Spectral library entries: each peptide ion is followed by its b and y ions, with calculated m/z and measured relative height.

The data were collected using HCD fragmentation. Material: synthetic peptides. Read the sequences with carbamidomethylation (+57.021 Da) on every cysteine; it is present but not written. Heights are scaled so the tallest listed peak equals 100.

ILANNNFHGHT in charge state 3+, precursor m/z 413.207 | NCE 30
120.066 30 y1
227.175 66 b2
257.124 42 y2
298.213 4 b3
299.640 5 y5^2+
314.146 81 y3
356.662 11 y6^2+
413.683 34 y7^2+
451.205 100 y4
470.705 68 y8^2+
506.223 96 y9^2+
562.765 21 y10^2+
598.273 52 y5
712.316 45 y6
826.359 59 y7
940.402 40 y8
1011.439 19 y9

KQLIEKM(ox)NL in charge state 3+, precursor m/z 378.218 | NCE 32
132.102 67 y1
257.161 27 b2
370.245 100 b3
483.329 26 b4
501.276 9 b8^2+
612.372 28 b5
740.466 16 b6

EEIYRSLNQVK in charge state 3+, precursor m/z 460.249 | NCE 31
147.113 20 y1
244.645 1 y4^2+
246.181 11 y2
259.092 3 b2
374.240 1 y3
422.754 28 y7^2+
488.283 19 y4
504.285 100 y8^2+
560.827 47 y9^2+
601.367 2 y5
625.349 6 y10^2+
688.399 7 y6
844.500 1 y7

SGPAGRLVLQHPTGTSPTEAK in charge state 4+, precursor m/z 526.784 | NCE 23
145.061 17 b2
147.113 1 y1
218.150 4 y2
242.114 3 b3
273.150 5 y5^2+
313.151 2 b4
316.666 1 y6^2+
320.182 1 b7^2+
369.716 2 b8^2+
426.259 1 b9^2+
448.240 1 y4
489.260 1 y14^3+
494.751 19 y10^2+
526.273 31 b6
545.293 5 y5
558.817 3 b11^2+
563.280 1 y11^2+
597.995 18 y17^3+
621.674 21 y18^3+
627.310 1 y12^2+
632.325 2 y6
639.357 1 b7
653.341 1 b20^3+
654.025 100 y19^3+
673.032 28 y20^3+
683.852 7 y13^2+
686.378 1 b14^2+
733.373 2 y7
733.386 2 y14^2+
736.902 3 b15^2+
780.418 3 b16^2+
789.928 1 y15^2+
790.394 3 y8
979.568 1 b10
988.495 3 y10

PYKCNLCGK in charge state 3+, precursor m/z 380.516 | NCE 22
147.113 3 y1
182.586 1 y3^2+
195.113 1 b3^2+
204.134 6 y2
239.128 2 y4^2+
261.123 3 b2
275.128 2 b4^2+
332.150 3 b5^2+
364.165 31 y3
376.165 2 y6^2+
388.692 3 b6^2+
440.212 25 y7^2+
468.707 2 b7^2+
477.249 11 y4
497.218 2 b8^2+
521.744 100 y8^2+
549.249 4 b4
591.292 5 y5
663.292 2 b5
751.323 15 y6
776.376 1 b6
879.418 1 y7

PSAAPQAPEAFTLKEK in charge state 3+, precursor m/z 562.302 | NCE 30
147.113 13 y1
185.092 10 b2
256.129 14 b3
276.155 5 y2
327.166 36 b4
383.229 2 y6^2+
404.250 7 y3
418.747 5 y7^2+
424.219 6 b5
517.334 5 y4
531.795 100 y9^2+
552.278 32 b6
567.314 13 y10^2+
618.382 11 y5
623.315 34 b7
631.343 3 y11^2+
679.869 48 y12^2+
715.388 7 y13^2+
750.906 4 y14^2+
765.451 15 y6
794.422 13 y15^2+
836.488 20 y7
849.410 3 b9
920.447 2 b10
965.530 12 y8
1062.583 49 y9
1133.620 9 y10

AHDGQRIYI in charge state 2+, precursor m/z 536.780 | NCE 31
132.102 5 y1
209.103 68 b2
295.165 6 y2
324.130 12 b3
333.159 12 b6^2+
389.701 10 b7^2+
471.233 13 b8^2+
501.262 55 y8^2+
692.409 3 y5
749.430 49 y6
778.395 5 b7
864.457 100 y7

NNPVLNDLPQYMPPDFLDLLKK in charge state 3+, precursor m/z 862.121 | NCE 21
147.113 2 y1
229.093 73 b2
275.208 2 y2
326.146 9 b3
425.214 18 b4
538.298 9 b5
593.348 90 y10^2+
652.341 6 b6
658.868 9 y11^2+
740.399 6 y12^2+
767.368 6 b7
852.955 40 y14^2+
880.452 7 b8
909.497 11 y15^2+
967.011 8 y16^2+
1024.032 35 y17^2+
1080.574 36 y18^2+
1088.635 6 y9
1105.564 11 b10
1130.108 8 y19^2+
1178.635 100 y20^2+
1185.688 43 y10
1268.627 5 b11
1316.728 5 y11
1399.667 7 b12

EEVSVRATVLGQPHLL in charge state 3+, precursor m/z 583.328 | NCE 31
132.102 6 y1
245.186 2 y2
259.092 30 b2
382.245 12 y3
389.235 9 y7^2+
479.298 100 y4
571.314 2 b11^2+
602.862 11 y11^2+
607.356 3 y5
652.396 17 y12^2+
664.378 78 y6
695.912 73 y13^2+
745.446 50 y14^2+
777.462 43 y7
809.967 3 y15^2+
872.447 8 b8
876.530 10 y8
971.516 12 b9

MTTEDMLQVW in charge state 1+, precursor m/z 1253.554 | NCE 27
304.166 53 y2
578.213 72 b5
709.253 100 b6
822.337 73 b7
950.396 78 b8
1049.464 55 b9